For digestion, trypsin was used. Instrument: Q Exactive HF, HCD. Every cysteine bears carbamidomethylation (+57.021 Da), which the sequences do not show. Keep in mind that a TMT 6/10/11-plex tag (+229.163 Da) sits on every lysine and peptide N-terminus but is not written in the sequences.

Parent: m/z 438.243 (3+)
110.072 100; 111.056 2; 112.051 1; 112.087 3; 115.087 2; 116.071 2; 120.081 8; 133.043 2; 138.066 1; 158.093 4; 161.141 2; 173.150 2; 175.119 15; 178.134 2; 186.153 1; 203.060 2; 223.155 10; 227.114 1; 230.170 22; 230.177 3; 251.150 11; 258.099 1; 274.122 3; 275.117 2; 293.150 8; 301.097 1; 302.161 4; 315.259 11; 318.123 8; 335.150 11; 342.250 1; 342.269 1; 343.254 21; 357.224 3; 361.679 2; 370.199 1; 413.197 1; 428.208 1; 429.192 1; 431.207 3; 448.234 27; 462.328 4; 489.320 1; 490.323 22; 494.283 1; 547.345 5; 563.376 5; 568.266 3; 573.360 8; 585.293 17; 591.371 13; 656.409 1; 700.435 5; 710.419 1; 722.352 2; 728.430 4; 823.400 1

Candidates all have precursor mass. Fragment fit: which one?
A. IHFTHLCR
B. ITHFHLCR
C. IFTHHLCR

Selected: C, IFTHHLCR. Series b and y, matched ions: 7 for A, 7 for B and 12 for C.

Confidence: 99%
Peak annotations:
| m/z | ion |
|---|---|
| 110.072 | immonium H |
| 112.087 | immonium R-NH3 |
| 120.081 | immonium F |
| 133.043 | immonium C(cam) |
| 158.093 | y(1)-NH3 |
| 175.119 | y(1) |
| 223.155 | internal HL-CO |
| 230.170 | tag ion |
| 251.150 | internal HL |
| 274.122 | internal LC |
| 293.150 | y(4)(2+) |
| 315.259 | a(1) |
| 318.123 | y(2)-NH3 |
| 335.150 | y(2) |
| 343.254 | b(1) |
| 361.679 | y(5)(2+) |
| 431.207 | y(3)-NH3 |
| 448.234 | y(3) |
| 462.328 | a(2) |
| 490.323 | b(2) |
| 563.376 | a(3) |
| 568.266 | y(4)-NH3 |
| 573.360 | b(3)-H2O |
| 585.293 | y(4) |
| 591.371 | b(3) |
| 700.435 | a(4) |
| 710.419 | b(4)-H2O |
| 722.352 | y(5) |
| 728.430 | b(4) |
| 823.400 | y(6) |